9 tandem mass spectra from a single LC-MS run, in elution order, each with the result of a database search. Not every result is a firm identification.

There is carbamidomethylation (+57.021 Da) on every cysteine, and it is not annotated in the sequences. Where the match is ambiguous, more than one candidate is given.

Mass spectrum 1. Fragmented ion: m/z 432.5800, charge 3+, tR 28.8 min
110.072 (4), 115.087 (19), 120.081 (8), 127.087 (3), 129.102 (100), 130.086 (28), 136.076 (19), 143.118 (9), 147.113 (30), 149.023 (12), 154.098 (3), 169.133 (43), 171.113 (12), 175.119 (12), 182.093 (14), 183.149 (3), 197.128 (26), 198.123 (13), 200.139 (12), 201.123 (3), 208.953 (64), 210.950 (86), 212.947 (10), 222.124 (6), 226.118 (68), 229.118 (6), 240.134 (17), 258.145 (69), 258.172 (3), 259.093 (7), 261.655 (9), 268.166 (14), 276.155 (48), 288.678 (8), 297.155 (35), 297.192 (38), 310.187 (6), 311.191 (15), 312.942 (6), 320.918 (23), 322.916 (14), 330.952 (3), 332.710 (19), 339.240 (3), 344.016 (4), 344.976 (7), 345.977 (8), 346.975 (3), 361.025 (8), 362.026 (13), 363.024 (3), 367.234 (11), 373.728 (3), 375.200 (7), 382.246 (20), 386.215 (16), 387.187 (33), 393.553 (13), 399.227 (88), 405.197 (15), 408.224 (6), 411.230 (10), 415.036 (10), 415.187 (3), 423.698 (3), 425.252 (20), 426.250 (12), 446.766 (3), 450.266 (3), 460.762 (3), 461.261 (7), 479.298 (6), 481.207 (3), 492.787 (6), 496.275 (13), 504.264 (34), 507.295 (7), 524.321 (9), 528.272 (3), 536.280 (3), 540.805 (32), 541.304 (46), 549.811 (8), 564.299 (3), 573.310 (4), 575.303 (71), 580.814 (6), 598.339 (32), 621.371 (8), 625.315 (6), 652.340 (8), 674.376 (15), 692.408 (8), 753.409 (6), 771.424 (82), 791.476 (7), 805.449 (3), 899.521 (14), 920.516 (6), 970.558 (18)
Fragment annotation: 129.102 (y1-H2O); 399.227 (y11^3); 771.424 (y7); 575.303 (y5); 258.145 (y2-H2O); 226.118 (int PQ); 276.155 (y2); 541.304 (y10-NH3^2); 169.133 (a2); 297.192 (a3); 297.155 (int PQA); 504.264 (y4); 387.187 (y3-H2O); 598.339 (y11^2); 540.805 (y10-H2O^2); 147.113 (y1); 130.086 (y1-NH3); 197.128 (b2); 425.252 (int PQAK); 970.558 (y9); 386.215 (y7^2); 405.197 (y3); 674.376 (y6); 311.191 (b6^2); 268.166 (int PVA); 899.521 (y8); 198.123 (int PQ-CO); 496.275 (int PVAVE); 426.250 (precursor-H2O^3); 171.113 (int VA); 200.139 (int AK); 367.234 (int PVAV); 524.321 (b5); 143.118 (int VA-CO); 549.811 (y10^2); 621.371 (b6); 507.295 (b5-NH3); 259.093 (int EE); 791.476 (b8); 229.118 (int VE); 753.409 (y7-H2O); 625.315 (int PVAVEE); 201.123 (int VE-CO); 450.266 (y8^2)
Sequence: VPQAKPVAVEEK isolated at M+1, probable, 90%
Bond coverage: 11 of 11 | Protein match: Coiled-coil domain-containing protein 12 (CCDC12, Q8WUD4) | Observed mass: 1294.718 Da (M+1 peak)

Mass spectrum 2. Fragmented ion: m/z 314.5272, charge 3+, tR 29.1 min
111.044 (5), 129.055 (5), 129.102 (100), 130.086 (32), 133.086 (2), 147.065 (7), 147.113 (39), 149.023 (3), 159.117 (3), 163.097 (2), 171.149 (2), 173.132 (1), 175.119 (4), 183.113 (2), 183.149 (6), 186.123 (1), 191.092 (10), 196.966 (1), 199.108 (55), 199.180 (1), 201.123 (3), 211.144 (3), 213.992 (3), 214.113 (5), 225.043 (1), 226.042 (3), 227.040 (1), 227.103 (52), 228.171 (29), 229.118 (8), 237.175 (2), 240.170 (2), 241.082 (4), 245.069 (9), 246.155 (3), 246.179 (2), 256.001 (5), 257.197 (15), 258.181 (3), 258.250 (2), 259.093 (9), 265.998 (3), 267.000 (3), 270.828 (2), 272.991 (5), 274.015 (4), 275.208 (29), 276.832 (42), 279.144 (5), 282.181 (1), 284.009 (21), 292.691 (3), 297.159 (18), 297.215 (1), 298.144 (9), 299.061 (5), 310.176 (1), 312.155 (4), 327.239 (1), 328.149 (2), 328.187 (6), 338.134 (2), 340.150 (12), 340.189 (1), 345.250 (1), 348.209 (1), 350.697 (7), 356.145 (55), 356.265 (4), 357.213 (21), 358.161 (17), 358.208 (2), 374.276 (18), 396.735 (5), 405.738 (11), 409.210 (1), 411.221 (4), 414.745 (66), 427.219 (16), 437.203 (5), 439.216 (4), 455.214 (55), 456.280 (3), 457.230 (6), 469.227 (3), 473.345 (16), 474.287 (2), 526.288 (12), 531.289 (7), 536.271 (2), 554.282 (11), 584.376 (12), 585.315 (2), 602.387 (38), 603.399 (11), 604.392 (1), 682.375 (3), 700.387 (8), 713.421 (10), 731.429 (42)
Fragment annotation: 129.102 (y1-H2O); 414.745 (y7^2); 455.214 (int PEEV); 356.145 (int PEE); 731.429 (y6); 276.832 (y7^3); 147.113 (y1); 602.387 (y5); 130.086 (y1-NH3); 275.208 (y2); 357.213 (y6-H2O^2); 374.276 (y3); 358.161 (int EEV); 473.345 (y4); 257.197 (y2-H2O); 340.150 (int EEV-H2O); 584.376 (y5-H2O); 554.282 (int PEEVV); 405.738 (y7-H2O^2); 713.421 (y6-H2O); 183.149 (a2); 328.187 (int EVV); 457.230 (int EEVV); 356.265 (y3-H2O); 211.144 (b2); 292.691 (y5-H2O^2); 682.375 (int PEEVVK); 456.280 (int EVVK); 469.227 (b4); 258.181 (y2-NH3); 338.134 (int PEE-H2O); 237.175 (y4^2); 310.176 (int EVV-H2O); 327.239 (int VVK); 340.189 (b3)
Sequence: LPEEVVKK, secure, 99%
Bond coverage: 7 of 7 | Protein match: U5 small nuclear ribonucleoprotein 200 kDa helicase (SNRNP200, O75643) | Observed mass: 940.560 Da

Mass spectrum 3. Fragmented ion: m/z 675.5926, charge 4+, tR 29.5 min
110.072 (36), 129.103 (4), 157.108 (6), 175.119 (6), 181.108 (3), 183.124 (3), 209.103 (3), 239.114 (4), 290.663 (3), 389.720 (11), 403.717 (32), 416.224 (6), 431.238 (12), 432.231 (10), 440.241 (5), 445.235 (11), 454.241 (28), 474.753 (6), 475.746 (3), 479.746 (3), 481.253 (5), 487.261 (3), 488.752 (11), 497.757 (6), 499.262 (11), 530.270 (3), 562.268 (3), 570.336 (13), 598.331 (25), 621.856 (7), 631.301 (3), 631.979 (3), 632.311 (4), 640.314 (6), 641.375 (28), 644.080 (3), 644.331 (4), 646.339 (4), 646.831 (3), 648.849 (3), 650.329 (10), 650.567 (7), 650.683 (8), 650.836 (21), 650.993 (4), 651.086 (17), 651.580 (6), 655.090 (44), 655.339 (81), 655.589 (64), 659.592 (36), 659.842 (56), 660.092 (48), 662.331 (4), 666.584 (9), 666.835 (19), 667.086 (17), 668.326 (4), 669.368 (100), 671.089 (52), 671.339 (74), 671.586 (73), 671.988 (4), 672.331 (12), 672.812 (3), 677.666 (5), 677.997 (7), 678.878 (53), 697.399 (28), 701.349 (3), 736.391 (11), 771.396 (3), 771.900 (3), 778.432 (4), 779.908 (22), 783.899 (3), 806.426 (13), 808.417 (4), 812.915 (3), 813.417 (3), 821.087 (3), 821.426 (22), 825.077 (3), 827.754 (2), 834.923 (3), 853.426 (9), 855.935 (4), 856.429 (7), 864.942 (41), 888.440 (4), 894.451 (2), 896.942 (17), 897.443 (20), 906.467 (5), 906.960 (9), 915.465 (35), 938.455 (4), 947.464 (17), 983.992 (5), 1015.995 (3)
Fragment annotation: 669.368 (b7); 671.339 (precursor-NH3^4); 671.586 (precursor-NH3^4 iso1); 659.842 (precursor-CH4SO^4 iso1); 678.878 (y13^2); 671.089 (precursor-H2O^4); 660.092 (precursor-CH4SO^4 iso2); 864.942 (y17-CH4SO^2); 110.072 (immonium H); 659.592 (precursor-CH4SO^4); 915.465 (y18-CH4SO^2); 403.717 (b8^2); 697.399 (y7); 641.375 (a7); 454.241 (b9^2); 598.331 (b6); 779.908 (y15^2); 821.426 (y16-CH4SO^2); 897.443 (y17^2 iso1); 947.464 (y18^2); 896.942 (y17^2); 806.426 (b8); 570.336 (a6); 445.235 (b9-H2O^2); 488.752 (b10-H2O^2); 736.391 (y14^2); 499.262 (b5); 853.426 (y16^2); 677.997 (y19^3 iso1); 621.856 (y12^2); 416.224 (y4); 175.119 (y1); 497.757 (b10^2); 157.108 (y1-H2O); 677.666 (y19^3); 983.992 (y19-CH4SO^2); 481.253 (b5-H2O); 239.114 (int HT); 632.311 (y18^3 iso1); 668.326 (b19^3); 938.455 (y18-H2O^2); 778.432 (a8); 771.900 (y15-NH3^2 iso1); 487.261 (y5); 631.979 (y18^3); 771.396 (y15-NH3^2); 290.663 (b6-H2O^2); 562.268 (b11-H2O^2); 181.108 (int AH-CO); 209.103 (int AH); 1015.995 (y19^2); 701.349 (y20^3)
Sequence: RAPSSVAHTSM(ox)SDNGGFKRPLAPSGR, secure, 99%
Bond coverage: 14 of 25 | Protein match: U5 small nuclear ribonucleoprotein TSSC4 (TSSC4, Q9Y5U2) | Observed mass: 2698.341 Da

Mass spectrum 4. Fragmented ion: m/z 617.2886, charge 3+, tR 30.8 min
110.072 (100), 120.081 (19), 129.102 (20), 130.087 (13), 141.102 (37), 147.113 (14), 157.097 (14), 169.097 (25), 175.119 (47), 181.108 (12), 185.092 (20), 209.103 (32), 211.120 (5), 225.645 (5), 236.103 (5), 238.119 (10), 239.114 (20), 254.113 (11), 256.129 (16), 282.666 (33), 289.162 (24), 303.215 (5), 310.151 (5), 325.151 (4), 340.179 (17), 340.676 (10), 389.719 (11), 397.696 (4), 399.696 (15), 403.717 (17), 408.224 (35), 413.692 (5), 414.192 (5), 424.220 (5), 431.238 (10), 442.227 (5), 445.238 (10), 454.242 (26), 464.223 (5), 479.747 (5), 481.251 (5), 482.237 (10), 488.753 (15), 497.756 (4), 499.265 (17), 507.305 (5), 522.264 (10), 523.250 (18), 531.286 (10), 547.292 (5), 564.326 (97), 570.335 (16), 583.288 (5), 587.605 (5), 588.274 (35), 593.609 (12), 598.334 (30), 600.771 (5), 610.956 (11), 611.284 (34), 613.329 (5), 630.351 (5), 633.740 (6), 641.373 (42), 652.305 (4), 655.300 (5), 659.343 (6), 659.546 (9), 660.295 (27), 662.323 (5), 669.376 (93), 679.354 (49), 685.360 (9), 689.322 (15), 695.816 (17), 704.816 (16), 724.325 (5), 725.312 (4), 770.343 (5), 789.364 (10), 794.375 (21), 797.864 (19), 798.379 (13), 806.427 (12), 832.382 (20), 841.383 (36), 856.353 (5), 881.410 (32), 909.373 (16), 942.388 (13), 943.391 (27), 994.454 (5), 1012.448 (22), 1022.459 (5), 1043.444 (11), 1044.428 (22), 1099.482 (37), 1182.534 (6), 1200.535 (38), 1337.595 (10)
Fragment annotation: 110.072 (immonium H); 564.326 (y5); 679.354 (y6); 175.119 (y1); 1200.535 (y11); 141.102 (a2); 1099.482 (y10); 841.383 (y16^2); 611.284 (precursor-H2O^3); 282.666 (y5^2); 209.103 (int AH); 881.410 (y8); 660.295 (y12-H2O^2); 169.097 (b2); 1012.448 (y9); 794.375 (y7); 185.092 (int PS); 239.114 (int HT); 832.382 (y16-H2O^2); 120.081 (immonium F); 797.864 (y15^2); 695.816 (y13-H2O^2); 340.179 (y6^2); 256.129 (b3); 704.816 (y13^2); 157.097 (int PS-CO); 181.108 (int AH-CO); 593.609 (y17^3); 789.364 (y15-NH3^2); 1337.595 (y12); 238.119 (b3-H2O); 1182.534 (y11-H2O); 303.215 (y2); 600.771 (y11^2); 994.454 (y9-H2O); 310.151 (int AHT); 547.292 (y5-NH3); 442.227 (b5); 507.305 (y4); 424.220 (b5-H2O); 662.323 (y6-NH3); 225.645 (y3^2); 211.120 (int HT-CO); 325.151 (b4-H2O); 397.696 (y7^2)
Sequence: APSSVAHTSMSDN(deam)GGFKR, secure, 99%
Bond coverage: 16 of 17 | Protein match: U5 small nuclear ribonucleoprotein TSSC4 (TSSC4, Q9Y5U2) | Observed mass: 1848.844 Da

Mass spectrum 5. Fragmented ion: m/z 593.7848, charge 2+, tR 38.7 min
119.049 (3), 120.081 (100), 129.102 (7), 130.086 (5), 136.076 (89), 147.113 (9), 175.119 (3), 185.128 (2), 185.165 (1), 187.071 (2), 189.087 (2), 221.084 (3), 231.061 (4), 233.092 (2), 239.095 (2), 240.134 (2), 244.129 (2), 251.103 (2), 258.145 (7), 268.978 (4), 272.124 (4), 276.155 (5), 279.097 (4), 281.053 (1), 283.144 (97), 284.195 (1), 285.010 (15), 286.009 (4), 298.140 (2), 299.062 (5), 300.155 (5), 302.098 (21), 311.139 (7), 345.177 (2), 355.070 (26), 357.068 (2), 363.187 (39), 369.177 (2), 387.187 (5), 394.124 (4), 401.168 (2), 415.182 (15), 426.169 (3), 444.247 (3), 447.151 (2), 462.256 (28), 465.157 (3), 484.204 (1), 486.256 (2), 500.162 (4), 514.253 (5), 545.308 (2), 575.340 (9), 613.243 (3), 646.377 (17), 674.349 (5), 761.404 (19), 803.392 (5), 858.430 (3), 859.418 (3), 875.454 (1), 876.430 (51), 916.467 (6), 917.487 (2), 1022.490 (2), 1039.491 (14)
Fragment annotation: 120.081 (immonium F); 283.144 (a2); 136.076 (immonium Y); 876.430 (y8); 363.187 (y3); 462.256 (y4); 302.098 (int DDA); 761.404 (y7); 646.377 (y6); 415.182 (int DDAI); 1039.491 (y9); 575.340 (y5); 147.113 (y1); 311.139 (b2); 258.145 (y2-H2O); 129.102 (y1-H2O); 276.155 (y2); 300.155 (int DAI); 130.086 (y1-NH3); 231.061 (int DD); 394.124 (int YDD); 279.097 (int YD); 444.247 (y4-H2O); 426.169 (b3); 345.177 (y3-H2O); 251.103 (int YD-CO); 187.071 (int DA); 185.128 (int AI); 284.195 (int AIV)
Sequence: FYDDAIVSQ(deam)K, secure, 99%
Bond coverage: 9 of 9 | Protein match: U5 small nuclear ribonucleoprotein 200 kDa helicase (SNRNP200, O75643) | Observed mass: 1185.555 Da

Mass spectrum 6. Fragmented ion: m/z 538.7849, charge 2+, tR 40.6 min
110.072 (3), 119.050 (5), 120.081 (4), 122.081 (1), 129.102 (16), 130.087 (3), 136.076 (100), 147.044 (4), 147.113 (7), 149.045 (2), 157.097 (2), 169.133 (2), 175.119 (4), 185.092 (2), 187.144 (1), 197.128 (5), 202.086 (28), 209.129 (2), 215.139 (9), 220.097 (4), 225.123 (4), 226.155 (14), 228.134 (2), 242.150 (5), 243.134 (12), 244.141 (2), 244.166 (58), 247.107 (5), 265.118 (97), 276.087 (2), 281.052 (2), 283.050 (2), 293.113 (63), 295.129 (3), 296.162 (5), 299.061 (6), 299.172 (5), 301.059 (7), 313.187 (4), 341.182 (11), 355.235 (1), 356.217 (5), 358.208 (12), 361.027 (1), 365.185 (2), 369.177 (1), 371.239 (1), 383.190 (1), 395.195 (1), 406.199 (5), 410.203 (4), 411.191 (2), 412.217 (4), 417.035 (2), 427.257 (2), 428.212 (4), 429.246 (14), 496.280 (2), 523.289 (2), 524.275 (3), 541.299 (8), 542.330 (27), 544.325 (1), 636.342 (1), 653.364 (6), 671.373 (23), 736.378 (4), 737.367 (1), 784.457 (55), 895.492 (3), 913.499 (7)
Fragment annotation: 136.076 (immonium Y); 265.118 (a2); 293.113 (b2); 244.166 (y2); 784.457 (y7); 542.330 (y5); 671.373 (y6); 129.102 (y1-H2O); 429.246 (y4); 226.155 (y2-H2O); 358.208 (y3); 243.134 (int EL); 341.182 (y3-NH3); 215.139 (int EL-CO); 913.499 (y8); 147.113 (y1); 299.172 (int LAN); 356.217 (int LQ(deam)L); 406.199 (b3); 225.123 (int EL-H2O); 428.212 (int Q(deam)LAN); 412.217 (y4-NH3); 130.087 (y1-NH3); 895.492 (y8-H2O); 427.257 (int LQ(deam)LA)
Sequence: YELQ(deam)LANPK, secure, 99%
Bond coverage: 8 of 8 | Protein match: Pre-mRNA-processing-splicing factor 8 (PRPF8, Q6P2Q9) | Observed mass: 1075.555 Da

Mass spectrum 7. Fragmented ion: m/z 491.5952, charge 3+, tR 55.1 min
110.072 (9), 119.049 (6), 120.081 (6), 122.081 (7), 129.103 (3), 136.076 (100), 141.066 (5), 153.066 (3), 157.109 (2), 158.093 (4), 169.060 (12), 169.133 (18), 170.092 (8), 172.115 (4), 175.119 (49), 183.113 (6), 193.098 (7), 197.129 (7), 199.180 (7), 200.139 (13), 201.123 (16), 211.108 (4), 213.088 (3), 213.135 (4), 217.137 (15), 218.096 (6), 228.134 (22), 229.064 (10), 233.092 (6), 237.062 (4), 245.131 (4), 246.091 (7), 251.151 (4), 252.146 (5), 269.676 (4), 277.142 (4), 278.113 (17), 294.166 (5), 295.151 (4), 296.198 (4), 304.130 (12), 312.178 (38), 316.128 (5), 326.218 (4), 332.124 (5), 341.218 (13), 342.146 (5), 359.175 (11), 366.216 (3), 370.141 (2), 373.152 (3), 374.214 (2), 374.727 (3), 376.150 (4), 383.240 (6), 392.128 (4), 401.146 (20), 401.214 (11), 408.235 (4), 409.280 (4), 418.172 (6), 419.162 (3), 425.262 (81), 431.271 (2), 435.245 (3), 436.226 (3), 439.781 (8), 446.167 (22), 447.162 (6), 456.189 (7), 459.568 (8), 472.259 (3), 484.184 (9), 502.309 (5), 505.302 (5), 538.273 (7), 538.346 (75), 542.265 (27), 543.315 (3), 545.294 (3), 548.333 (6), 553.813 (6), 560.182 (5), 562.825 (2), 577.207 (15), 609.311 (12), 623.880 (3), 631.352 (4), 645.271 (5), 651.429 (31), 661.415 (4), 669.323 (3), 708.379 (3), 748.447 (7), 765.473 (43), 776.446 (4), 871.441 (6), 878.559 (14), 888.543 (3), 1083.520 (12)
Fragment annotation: 136.076 (immonium Y); 425.262 (y3); 538.346 (y4); 175.119 (y1); 765.473 (y6); 312.178 (y2); 651.429 (y5); 228.134 (int LN); 446.167 (b4-H2O); 278.113 (int YN); 577.207 (b5-H2O); 217.137 (int ML-CO); 878.559 (y7); 200.139 (int LN-CO); 341.218 (int LNL); 169.060 (b2-H2O); 359.175 (int NML); 110.072 (immonium H); 439.781 (y7^2); 246.091 (int NM); 748.447 (y6-NH3); 383.240 (y6^2); 553.813 (y9-NH3^2); 218.096 (int NM-CO); 294.166 (y2-H2O); 332.124 (b3-H2O); 505.302 (y8^2); 295.151 (y2-NH3); 251.151 (int IH); 213.135 (y3^2); 326.218 (y5^2); 245.131 (int ML); 269.676 (y4^2); 158.093 (y1-NH3); 408.235 (y3-NH3); 472.259 (int MLNL); 374.727 (y6-NH3^2); 431.271 (y7-NH3^2); 157.109 (y1-H2O)
Sequence: Q(deam)GYNMLNLLIHR, uncertain, 60% / QGYN(deam)MLNLLIHR, uncertain, 40%
The fragments leave the site open.
Protein match: Pre-mRNA-processing-splicing factor 8 (PRPF8, Q6P2Q9) | Observed mass: 1471.764 Da

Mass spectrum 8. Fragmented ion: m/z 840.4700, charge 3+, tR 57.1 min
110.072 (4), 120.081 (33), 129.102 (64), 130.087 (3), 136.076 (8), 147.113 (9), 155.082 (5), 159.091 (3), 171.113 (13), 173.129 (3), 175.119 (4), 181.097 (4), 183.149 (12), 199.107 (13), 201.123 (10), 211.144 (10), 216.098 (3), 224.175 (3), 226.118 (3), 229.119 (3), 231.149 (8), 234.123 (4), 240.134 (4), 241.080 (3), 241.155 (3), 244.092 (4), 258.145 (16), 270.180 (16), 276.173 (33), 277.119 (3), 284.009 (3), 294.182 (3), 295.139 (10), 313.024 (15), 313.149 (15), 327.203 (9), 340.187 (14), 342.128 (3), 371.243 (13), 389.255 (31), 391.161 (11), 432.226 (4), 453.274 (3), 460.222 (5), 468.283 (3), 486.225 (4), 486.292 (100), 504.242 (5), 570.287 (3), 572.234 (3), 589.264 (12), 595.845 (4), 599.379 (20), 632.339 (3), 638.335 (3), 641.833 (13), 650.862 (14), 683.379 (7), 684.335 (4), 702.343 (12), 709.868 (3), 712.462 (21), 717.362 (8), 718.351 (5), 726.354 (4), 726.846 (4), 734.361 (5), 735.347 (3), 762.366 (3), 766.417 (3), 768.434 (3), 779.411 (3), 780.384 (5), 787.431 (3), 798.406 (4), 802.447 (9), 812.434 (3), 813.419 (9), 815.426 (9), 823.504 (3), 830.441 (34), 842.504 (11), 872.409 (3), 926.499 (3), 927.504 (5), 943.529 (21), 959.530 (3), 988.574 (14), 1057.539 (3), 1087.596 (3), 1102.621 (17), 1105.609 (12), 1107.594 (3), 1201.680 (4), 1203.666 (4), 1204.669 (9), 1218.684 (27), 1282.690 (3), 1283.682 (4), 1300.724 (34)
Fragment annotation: 486.292 (y4); 129.102 (y1-H2O); 830.441 (b14-H2O^2); 1300.724 (y11); 120.081 (immonium F); 276.173 (b2); 389.255 (b3); 1218.684 (b10); 712.462 (y6); 599.379 (y5); 1102.621 (y9); 258.145 (y2-H2O); 313.149 (int PTN); 650.862 (y11^2); 340.187 (int PLE); 988.574 (y8); 171.113 (int PT-CO); 199.107 (int PT); 371.243 (b3-H2O); 589.264 (int PTNFE); 702.343 (int PTNFEI); 1105.609 (b9); 183.149 (int LP-CO); 391.161 (int NEF); 211.144 (int LP); 295.139 (int PTN-H2O); 327.203 (int PTK); 1204.669 (y10 iso1); 147.113 (y1); 717.362 (int PTKNEF); 460.222 (int PTNF); 1283.682 (y11-NH3); 1203.666 (y10); 244.092 (int NE); 181.097 (int PT-H2O); 1087.596 (b9-H2O); 130.087 (y1-NH3); 823.504 (y7-H2O); 453.274 (int EILP); 570.287 (int PTKNE); 294.182 (b5^2); 468.283 (y4-H2O); 216.098 (int TN); 277.119 (int EF)
Sequence: FKLPTKNEFIPTNFEILPLEK isolated at M+1, probable, 90%
Bond coverage: 12 of 20 | Protein match: Insulin-degrading enzyme (IDE, P14735) | Observed mass: 2518.388 Da (M+1 peak)

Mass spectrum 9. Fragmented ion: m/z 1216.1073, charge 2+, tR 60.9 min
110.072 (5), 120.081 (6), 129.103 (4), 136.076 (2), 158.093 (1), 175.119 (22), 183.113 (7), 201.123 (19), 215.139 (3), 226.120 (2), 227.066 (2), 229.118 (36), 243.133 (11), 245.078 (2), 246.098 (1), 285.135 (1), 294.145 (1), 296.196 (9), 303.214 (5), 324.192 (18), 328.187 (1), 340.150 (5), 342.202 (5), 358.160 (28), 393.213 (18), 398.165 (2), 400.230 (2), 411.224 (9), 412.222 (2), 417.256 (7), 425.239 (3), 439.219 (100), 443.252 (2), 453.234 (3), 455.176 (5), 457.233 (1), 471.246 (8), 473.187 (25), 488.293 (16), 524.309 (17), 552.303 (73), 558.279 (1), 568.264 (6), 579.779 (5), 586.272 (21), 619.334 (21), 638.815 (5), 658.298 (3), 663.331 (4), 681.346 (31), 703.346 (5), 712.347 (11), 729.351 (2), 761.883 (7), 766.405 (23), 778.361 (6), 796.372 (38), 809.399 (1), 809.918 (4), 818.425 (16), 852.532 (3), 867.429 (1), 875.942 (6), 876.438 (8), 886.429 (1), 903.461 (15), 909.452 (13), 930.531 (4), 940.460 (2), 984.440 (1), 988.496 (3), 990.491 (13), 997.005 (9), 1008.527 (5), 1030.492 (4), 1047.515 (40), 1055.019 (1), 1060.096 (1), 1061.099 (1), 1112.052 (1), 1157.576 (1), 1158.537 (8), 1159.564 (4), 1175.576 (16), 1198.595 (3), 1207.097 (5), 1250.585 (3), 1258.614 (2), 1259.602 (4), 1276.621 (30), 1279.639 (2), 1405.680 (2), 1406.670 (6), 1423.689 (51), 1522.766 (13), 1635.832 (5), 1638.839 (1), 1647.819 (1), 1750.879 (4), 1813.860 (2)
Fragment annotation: 439.219 (b4); 552.303 (b5); 1423.689 (y12); 1047.515 (y9); 796.372 (b7); 229.118 (int LD); 681.346 (b6); 1276.621 (y11); 358.160 (int DLE); 473.187 (int DLED); 766.405 (y6); 175.119 (y1); 619.334 (y5); 201.123 (int LD-CO); 324.192 (b3); 524.309 (a5); 1175.576 (y10); 818.425 (y14^2); 488.293 (y4); 903.461 (y7); 1522.766 (y13); 909.452 (b8); 990.491 (y8); 712.347 (y12^2); 243.133 (int LE); 997.005 (y17^2); 411.224 (a4); 296.196 (a3); 876.438 (y15^2 iso1); 471.246 (int LDLE); 1158.537 (y10-NH3); 183.113 (a2); 417.256 (y3); 761.883 (y13^2); 120.081 (immonium F); 875.942 (y15^2); 778.361 (b7-H2O); 1406.670 (y12-NH3); 1207.097 (precursor-H2O^2); 340.150 (int DLE-H2O); 303.214 (y2); 638.815 (y11^2); 342.202 (int LDL); 1008.527 (b9); 1635.832 (y14); 579.779 (y10-NH3^2); 703.346 (y12-H2O^2); 110.072 (immonium H); 663.331 (b6-H2O); 1750.879 (y15); 1030.492 (y9-NH3); 809.918 (y14-NH3^2); 1259.602 (y11-NH3); 215.139 (int LE-CO); 988.496 (y17-NH3^2); 245.078 (int ED); 1405.680 (y12-H2O); 1258.614 (y11-H2O); 400.230 (y3-NH3); 940.460 (y16^2); 227.066 (int ED-H2O); 867.429 (y15-NH3^2); 328.187 (int VLD); 886.429 (y7-NH3); 285.135 (int HF); 158.093 (y1-NH3)
Sequence: (pyro)-QVLDLEDLVFTQGSHFMANKR, secure, 99%
Bond coverage: 18 of 20 | Protein match: U5 small nuclear ribonucleoprotein 200 kDa helicase (SNRNP200, O75643) | Observed mass: 2430.200 Da

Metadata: Organism: Homo sapiens. For digestion, trypsin was used. Method used for fragmentation: HCD.